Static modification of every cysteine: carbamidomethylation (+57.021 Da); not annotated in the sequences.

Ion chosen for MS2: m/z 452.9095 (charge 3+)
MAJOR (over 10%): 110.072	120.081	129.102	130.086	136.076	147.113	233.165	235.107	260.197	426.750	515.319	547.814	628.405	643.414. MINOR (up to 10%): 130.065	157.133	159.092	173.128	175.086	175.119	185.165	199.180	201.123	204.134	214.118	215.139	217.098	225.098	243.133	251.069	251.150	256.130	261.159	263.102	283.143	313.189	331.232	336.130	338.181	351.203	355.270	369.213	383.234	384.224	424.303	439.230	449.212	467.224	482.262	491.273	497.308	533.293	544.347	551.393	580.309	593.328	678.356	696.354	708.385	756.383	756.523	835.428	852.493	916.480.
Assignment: DFLESHLPSALK [99%]
Formula: C62H97N15O19
Calculated mass: 1355.7085 Da
Order not fixed by the main ion series: D1-F2, P8-S9
Assignments: immonium H = 110.072 | immonium F = 120.081 | y1-H2O = 129.102 | y1-NH3 = 130.086 | y1 = 147.113 | y4-NH3^2 = 201.123 | internal-LE-CO = 215.139 | internal-SH = 225.098 | internal-FL-CO = 233.165 | a2 = 235.107 | internal-LE = 243.133 | internal-HL = 251.150 | internal-PSA = 256.130 | y2 = 260.197 | internal-FL = 261.159 | b2 = 263.102 | y3 = 331.232 | internal-SHL = 338.181 | internal-LPSA = 369.213 | y7^2 = 383.234 | y8^2 = 426.750 | internal-LESH = 467.224 | y9-H2O^2 = 482.262 | y9^2 = 491.273 | y5-H2O = 497.308 | y5 = 515.319 | y10^2 = 547.814 | y6 = 628.405 | y8 = 852.493

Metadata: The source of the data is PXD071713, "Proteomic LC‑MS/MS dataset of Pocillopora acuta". The material is from Pocillopora acuta. Experimental condition: material: whole larvae (pool of 10); time: stage 4 settler. Proteolysis: trypsin. Mass spectrometer: Q Exactive HF. Fragmentation method: HCD.